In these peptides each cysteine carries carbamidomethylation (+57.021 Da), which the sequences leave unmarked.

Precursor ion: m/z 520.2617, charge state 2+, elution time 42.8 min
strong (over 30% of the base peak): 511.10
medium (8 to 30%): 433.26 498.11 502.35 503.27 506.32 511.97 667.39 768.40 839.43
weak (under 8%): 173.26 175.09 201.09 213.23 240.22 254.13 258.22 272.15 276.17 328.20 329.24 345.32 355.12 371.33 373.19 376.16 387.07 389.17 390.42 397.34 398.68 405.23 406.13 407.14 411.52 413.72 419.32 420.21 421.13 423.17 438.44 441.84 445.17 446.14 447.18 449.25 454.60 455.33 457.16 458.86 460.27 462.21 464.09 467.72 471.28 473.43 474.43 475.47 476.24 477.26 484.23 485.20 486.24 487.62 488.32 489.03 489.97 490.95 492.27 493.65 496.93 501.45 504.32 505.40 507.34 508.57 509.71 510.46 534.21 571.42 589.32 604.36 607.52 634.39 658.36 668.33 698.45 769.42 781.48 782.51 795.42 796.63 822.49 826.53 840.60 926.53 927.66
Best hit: ISATFSGSNR (prob. 99%)
Error: -0.6 ppm
Explained intensity: 48%
Cleavages seen: 5 of 9
Protein match: Flagellar hook-length control protein-like C-terminal domain-containing protein (MXAN_2444, Q1D9K9)
Location: 260-269
Residues the ladder does not order: F5-S6, G7-R10
Ion assignments: p-H2O++ at 511.10, b5-H2O or y5-H2O at 502.35, y6 at 667.39, y8 at 839.43, y7 at 768.40, y4 at 433.26, b4 at 373.19, y9 at 926.53, y8 isotope at 840.60, a5 at 492.27, y7 isotope at 769.42, y6 isotope at 668.33, b3-H2O at 254.13, b2 at 201.09, y8++ at 420.21, y9 isotope at 927.66

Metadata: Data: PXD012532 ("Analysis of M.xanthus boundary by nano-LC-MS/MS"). Species sampled: Myxococcus xanthus DK 1622. Proteomics of Myxococcus xanthus colony boundaries formed between wild-type DK1622 and the incompatible immunity mutant ΔMXAN_0049 on agar plates. Cells from the boundary zone are compared with cells from non-boundary interaction zones (DK1622 against DK1622 and ΔMXAN_0049 against ΔMXAN_0049), with three biological replicates each. The protease used was trypsin. Instrument used: LTQ Orbitrap Velos. Fragmentation used: CID. The fragment scans are low resolution (about ±0.5 m/z).